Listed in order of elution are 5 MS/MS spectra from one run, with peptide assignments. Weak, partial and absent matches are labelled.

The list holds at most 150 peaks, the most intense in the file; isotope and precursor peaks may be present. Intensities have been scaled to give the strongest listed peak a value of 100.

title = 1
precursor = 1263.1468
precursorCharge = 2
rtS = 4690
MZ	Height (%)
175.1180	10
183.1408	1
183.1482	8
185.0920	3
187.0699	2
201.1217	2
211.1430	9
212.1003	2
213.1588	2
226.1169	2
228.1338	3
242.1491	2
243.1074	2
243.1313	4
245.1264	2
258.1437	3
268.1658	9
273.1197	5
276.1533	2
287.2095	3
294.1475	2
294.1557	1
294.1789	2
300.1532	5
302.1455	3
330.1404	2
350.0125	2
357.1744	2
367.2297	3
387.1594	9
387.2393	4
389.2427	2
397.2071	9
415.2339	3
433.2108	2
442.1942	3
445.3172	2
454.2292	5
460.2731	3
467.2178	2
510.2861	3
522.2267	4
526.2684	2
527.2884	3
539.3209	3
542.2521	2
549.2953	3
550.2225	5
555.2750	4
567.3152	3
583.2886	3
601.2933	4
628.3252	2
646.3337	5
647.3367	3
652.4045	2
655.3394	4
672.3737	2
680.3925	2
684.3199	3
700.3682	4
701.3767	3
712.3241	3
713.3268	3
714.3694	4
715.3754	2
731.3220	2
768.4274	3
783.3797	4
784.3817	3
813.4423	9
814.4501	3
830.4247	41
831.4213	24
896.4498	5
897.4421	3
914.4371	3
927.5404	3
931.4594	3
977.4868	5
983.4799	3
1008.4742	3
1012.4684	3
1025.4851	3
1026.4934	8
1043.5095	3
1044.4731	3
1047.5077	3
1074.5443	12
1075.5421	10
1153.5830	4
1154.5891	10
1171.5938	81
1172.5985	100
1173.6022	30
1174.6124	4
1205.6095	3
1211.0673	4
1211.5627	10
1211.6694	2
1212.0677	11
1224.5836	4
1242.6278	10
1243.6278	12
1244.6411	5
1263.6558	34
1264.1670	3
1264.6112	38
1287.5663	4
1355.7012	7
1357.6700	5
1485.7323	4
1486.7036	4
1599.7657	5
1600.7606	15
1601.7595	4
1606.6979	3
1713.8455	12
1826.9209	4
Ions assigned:
* 258.1437 = y2-H2O+
* 268.1658 = internal-GPL
* 276.1533 = y2+
* 300.1532 = internal-LGE
* 357.1744 = internal-INE
* 389.2427 = y3+
* 397.2071 = internal-PLGE
* 415.2339 = internal-FGPL
* 442.1942 = internal-PSGEA
* 460.2731 = y4+
* 510.2861 = internal-PLGEI
* 555.2750 = internal-PSGEAL
* 583.2886 = internal-PPFPSG
* 628.3252 = y6-H2O+
* 646.3337 = y6+
* 647.3367 = y6+ iso1
* 700.3682 = b7+
* 701.3767 = b7+ iso1
* 813.4423 = b8+
* 814.4501 = b8+ iso1
* 830.4247 = y8+
* 831.4213 = y8+ iso1
* 977.4868 = y9+
* 1074.5443 = y10+
* 1075.5421 = y10+ iso1
* 1153.5830 = y11-H2O+
* 1154.5891 = y11-NH3+
* 1171.5938 = y11+
* 1172.5985 = y11+ iso1
* 1173.6022 = y11+ iso2
* 1174.6124 = y11+ iso3
* 1242.6278 = y12+
* 1243.6278 = y12+ iso1
* 1244.6411 = y12+ iso2
* 1485.7323 = y14+
* 1599.7657 = y15+
Match: VFGPLGEIINENAPPFPSGEALEK
Match probability: 0.99
Alternatives: none found
Precursor mass error: -2.3 ppm
Matched intensity: 53%
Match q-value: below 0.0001
From protein: Plastid lipid-associated protein/fibrillin conserved domain-containing protein (PTTT1_LOCUS7408, A0A8J9RZW3)
Position in protein: 235-258
Protein's organism: Phaeodactylum tricornutum
Precursor neutral mass: 2524.279 Da
Order taken from the database: V1-E7, E11-N12, P17-S18, G19-E20, E23-K24

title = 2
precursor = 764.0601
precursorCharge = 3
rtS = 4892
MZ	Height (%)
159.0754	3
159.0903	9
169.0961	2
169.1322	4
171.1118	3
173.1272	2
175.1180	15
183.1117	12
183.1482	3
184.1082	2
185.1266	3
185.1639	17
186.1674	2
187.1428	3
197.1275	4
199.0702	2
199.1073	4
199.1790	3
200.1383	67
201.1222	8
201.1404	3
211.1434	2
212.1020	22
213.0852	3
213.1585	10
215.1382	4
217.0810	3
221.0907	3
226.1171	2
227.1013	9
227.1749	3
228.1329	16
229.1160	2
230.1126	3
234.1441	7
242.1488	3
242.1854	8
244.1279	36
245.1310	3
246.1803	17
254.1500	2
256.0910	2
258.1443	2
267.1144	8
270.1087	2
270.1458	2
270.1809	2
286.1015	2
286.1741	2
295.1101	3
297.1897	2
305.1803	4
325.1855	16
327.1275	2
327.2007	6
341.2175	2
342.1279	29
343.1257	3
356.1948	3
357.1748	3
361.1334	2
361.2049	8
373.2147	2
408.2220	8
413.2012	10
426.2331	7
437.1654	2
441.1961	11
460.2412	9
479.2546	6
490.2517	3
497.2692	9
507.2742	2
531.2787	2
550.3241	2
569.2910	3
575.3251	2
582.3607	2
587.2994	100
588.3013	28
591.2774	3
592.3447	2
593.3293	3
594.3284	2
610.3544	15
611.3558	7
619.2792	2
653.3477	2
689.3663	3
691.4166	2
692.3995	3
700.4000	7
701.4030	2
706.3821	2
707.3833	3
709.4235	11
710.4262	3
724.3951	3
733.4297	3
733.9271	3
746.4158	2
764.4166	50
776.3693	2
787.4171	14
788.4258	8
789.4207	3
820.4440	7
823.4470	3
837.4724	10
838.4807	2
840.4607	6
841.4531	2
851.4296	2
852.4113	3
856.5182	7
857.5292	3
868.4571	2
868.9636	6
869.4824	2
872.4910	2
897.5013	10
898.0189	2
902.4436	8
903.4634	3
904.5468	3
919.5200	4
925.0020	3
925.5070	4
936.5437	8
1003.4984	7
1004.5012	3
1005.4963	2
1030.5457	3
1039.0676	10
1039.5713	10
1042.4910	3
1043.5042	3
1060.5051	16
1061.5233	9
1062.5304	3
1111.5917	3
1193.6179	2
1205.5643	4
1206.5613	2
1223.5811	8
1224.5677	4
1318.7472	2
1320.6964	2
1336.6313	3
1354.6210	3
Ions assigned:
* 159.0754 = internal-GT
* 173.1272 = internal-SI-CO
* 183.1117 = internal-SI-H2O
* 183.1482 = internal-LP-CO
* 184.1082 = internal-PN-CO
* 185.1266 = internal-AL
* 185.1639 = internal-LV-CO
* 186.1674 = internal-LV-CO iso1
* 187.1428 = internal-LT-CO
* 197.1275 = internal-LT-H2O
* 199.0702 = internal-TD-H2O
* 199.1073 = internal-PE-CO
* 200.1383 = a2+
* 201.1222 = internal-SI
* 201.1404 = a2+ iso1
* 211.1434 = internal-LP
* 212.1020 = internal-PN
* 213.1585 = internal-LV
* 215.1382 = internal-LT
* 217.0810 = internal-TD
* 221.0907 = internal-YG
* 227.1013 = internal-PE
* 228.1329 = b2+
* 246.1803 = y2+
* 267.1144 = internal-MY-CO
* 286.1741 = internal-LTA
* 295.1101 = internal-MY
* 297.1897 = a3+
* 325.1855 = b3+
* 342.1279 = internal-PED
* 361.1334 = internal-GTDS
* 361.2049 = y3+
* 413.2012 = internal-DSIP
* 426.2331 = internal-PNLT
* 437.1654 = internal-YGTD
* 441.1961 = internal-PEDV
* 490.2517 = y4+
* 497.2692 = internal-PNLTA
* 569.2910 = y5-H2O+
* 587.2994 = y5+
* 588.3013 = y5+ iso1
* 610.3544 = internal-PNLTAL
* 611.3558 = internal-PNLTAL iso1
* 653.3477 = b6+
* 700.4000 = y6+
* 701.4030 = y6+ iso1
* 706.3821 = b7-H2O+
* 707.3833 = b7-NH3+
* 724.3951 = b7+
* 787.4171 = y7+
* 788.4258 = y7+ iso1
* 820.4440 = b8-NH3+
* 837.4724 = b8+
* 838.4807 = b8+ iso1
* 902.4436 = y8+
* 919.5200 = b9-NH3+
* 936.5437 = b9+
* 1003.4984 = y9+
* 1004.5012 = y9+ iso1
* 1005.4963 = y9+ iso2
* 1042.4910 = y10-H2O+
* 1043.5042 = y10-NH3+
* 1060.5051 = y10+
* 1205.5643 = y11-H2O+
* 1206.5613 = y11-H2O+ iso1
* 1223.5811 = y11+
* 1336.6313 = y12-H2O+
* 1354.6210 = y12+
Match: NLPNLTALVMYGTDSIPEDVK
Match probability: 0.99
Alternatives: none found
Precursor mass error: +1.0 ppm
Matched intensity: 61%
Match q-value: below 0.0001
From protein: Long-chain acyl-CoA synthetase 4 (U5TS58)
Position in protein: 160-180
Protein's organism: Phaeodactylum tricornutum
Precursor neutral mass: 2289.158 Da
Order taken from the database: N1-L2, N4-T6, V20-K21

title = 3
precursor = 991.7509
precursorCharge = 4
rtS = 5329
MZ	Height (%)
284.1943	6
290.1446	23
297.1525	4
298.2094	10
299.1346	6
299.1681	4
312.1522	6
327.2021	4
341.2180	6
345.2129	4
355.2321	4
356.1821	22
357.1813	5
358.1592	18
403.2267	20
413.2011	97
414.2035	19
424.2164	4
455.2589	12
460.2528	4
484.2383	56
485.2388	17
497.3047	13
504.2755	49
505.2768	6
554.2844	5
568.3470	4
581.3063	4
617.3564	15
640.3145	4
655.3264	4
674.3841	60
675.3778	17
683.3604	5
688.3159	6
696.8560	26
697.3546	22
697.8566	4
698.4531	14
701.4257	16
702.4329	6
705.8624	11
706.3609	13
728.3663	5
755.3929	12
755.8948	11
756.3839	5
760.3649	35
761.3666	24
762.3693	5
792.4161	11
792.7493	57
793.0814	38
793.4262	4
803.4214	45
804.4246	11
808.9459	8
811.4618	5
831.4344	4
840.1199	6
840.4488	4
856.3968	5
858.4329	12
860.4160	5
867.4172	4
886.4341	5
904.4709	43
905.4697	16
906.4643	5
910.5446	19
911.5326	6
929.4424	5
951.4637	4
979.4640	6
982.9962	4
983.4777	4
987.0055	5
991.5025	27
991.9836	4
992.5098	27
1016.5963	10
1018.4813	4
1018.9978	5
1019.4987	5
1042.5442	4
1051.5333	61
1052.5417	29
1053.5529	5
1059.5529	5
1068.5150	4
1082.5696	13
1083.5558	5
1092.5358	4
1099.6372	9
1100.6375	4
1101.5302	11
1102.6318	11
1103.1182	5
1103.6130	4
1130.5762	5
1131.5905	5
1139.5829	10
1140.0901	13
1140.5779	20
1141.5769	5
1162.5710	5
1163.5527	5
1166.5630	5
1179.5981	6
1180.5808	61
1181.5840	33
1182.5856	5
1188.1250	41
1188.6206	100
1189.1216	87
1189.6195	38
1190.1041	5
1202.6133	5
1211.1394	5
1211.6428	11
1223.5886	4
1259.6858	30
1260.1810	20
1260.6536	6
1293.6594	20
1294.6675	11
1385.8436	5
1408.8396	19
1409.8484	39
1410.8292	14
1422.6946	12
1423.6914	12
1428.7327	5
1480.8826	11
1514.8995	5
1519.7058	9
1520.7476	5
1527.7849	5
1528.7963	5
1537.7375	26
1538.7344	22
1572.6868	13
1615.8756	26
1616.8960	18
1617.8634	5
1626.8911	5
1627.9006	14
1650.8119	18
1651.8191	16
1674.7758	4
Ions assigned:
* 290.1446 = y2+
* 298.2094 = b3+
* 358.1592 = internal-VEE
* 403.2267 = y3+
* 497.3047 = b5+
* 504.2755 = y4+
* 505.2768 = y4+ iso1
* 568.3470 = b6+
* 617.3564 = y5+
* 655.3264 = b14-H2O++
* 674.3841 = y6+
* 683.3604 = b7+
* 705.8624 = b15-H2O++
* 706.3609 = b15-NH3++
* 755.3929 = b16-H2O++
* 755.8948 = b16-H2O++ iso1
* 760.3649 = y13-H2O++
* 803.4214 = y7+
* 804.4246 = y7+ iso1
* 811.4618 = b8+
* 904.4709 = y8+
* 905.4697 = y8+ iso1
* 910.5446 = b9+
* 1051.5333 = y9+
* 1052.5417 = y9+ iso1
* 1053.5529 = y9+ iso2
* 1082.5696 = b11+
* 1092.5358 = b22-NH3++
* 1162.5710 = y10-H2O+
* 1163.5527 = y10-NH3+
* 1180.5808 = y10+
* 1181.5840 = y10+ iso1
* 1182.5856 = y10+ iso2
* 1293.6594 = y11+
* 1294.6675 = y11+ iso1
* 1422.6946 = y12+
* 1423.6914 = y12+ iso1
* 1428.7327 = b15+
* 1519.7058 = y13-H2O+
* 1527.7849 = b16+
* 1528.7963 = b16+ iso1
* 1537.7375 = y13+
* 1538.7344 = y13+ iso1
* 1626.8911 = b17+
* 1650.8119 = y14+
* 1651.8191 = y14+ iso1
Match: IIAQAADKVGDTGSTVVEESQTLIDEIEFTEGLTIDR
Match probability: 0.99
Alternatives: none found
Precursor mass error: -2.6 ppm
Matched intensity: 38%
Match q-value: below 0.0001
From protein: 60 kDa chaperonin (PTTT1_LOCUS29181, A0A8J9X3L6)
Position in protein: 24-60
Protein's organism: Phaeodactylum tricornutum
Precursor neutral mass: 3962.974 Da
Order taken from the database: I1-A3, Q4-A5, G10-D11, T12-T15, E18-L23, D36-R37

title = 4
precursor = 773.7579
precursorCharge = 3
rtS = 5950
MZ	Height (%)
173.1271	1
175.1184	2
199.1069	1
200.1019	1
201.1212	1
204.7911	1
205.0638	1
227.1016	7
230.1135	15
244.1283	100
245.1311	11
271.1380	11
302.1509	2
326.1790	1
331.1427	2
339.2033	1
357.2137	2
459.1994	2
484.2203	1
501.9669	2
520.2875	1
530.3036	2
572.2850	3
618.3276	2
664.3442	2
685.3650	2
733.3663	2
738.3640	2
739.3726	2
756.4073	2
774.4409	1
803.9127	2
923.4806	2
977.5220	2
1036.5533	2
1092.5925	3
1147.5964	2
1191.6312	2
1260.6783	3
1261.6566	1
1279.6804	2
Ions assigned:
* 173.1271 = internal-SL-CO
* 200.1019 = internal-AQ
* 201.1212 = internal-SL
* 227.1016 = y2-NH3+
* 244.1283 = y2+
* 245.1311 = internal-LM
* 271.1380 = b3+
* 302.1509 = internal-MGI
* 331.1427 = internal-AQM
* 339.2033 = y3-H2O+
* 357.2137 = y3+
* 459.1994 = b5+
* 572.2850 = b6+
* 685.3650 = b7+
* 738.3640 = b14-H2O++
* 756.4073 = b8+
* 803.9127 = b15++
Match: AAQMGILALMVHEQLGVSLLPQ
Match probability: 0.90
Alternatives: none found
Precursor mass error: +1.2 ppm
Matched intensity: 74%
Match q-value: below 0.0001
Precursor neutral mass: 2318.252 Da
Order taken from the database: A1-Q3, M4-G5, L9-L15, G16-L19, P21-Q22

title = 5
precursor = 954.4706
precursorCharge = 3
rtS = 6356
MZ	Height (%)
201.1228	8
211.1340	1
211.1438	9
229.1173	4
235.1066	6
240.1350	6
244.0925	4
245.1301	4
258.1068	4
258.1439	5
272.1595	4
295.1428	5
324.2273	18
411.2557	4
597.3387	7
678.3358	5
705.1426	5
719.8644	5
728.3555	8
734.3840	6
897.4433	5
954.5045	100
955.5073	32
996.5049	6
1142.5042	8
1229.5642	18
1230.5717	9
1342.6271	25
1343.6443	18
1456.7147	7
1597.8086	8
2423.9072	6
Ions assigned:
* 240.1350 = internal-SAV-H2O
* 258.1439 = internal-SAV
* 272.1595 = internal-ISA
* 324.2273 = internal-PII
* 719.8644 = y13-NH3++
* 728.3555 = y6+
* 1229.5642 = y11+
* 1230.5717 = y11+ iso1
* 1597.8086 = y15+
Match: ASGNDFAFPIIMAAIISAVDEHGDLMR
Match probability: 0.60
Alternatives: none found
Precursor neutral mass: 2860.390 Da

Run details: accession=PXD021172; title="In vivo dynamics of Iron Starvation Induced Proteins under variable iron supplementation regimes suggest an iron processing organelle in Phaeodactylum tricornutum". This one is from Phaeodactylum tricornutum. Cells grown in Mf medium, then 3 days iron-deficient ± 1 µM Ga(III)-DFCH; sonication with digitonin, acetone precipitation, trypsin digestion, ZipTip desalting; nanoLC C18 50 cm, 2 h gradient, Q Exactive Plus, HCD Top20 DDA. Sample conditions: material: cells. The protein sample was treated with trypsin for digestion. The instrument used was Q Exactive Plus.